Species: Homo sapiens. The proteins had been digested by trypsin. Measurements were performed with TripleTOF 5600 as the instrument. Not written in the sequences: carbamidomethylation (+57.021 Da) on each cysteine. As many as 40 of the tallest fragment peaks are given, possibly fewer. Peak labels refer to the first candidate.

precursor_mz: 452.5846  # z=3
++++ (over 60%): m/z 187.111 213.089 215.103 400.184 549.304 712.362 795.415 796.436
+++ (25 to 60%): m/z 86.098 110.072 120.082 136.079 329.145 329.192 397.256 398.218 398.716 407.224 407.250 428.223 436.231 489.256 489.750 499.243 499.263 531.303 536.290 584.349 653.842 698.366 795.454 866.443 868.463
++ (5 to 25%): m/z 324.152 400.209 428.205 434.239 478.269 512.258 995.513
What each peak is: {"y3": 407.224, "y4": 478.269, "y5": 549.304, "y6": 712.362, "b5": 531.303, "imm L/I": 86.098, "imm F": 120.082, "imm Y": 136.079}
Best hit: IFQAALYAAPYK
Posterior probability: 0.90
Modifications: none
Taxon: Homo sapiens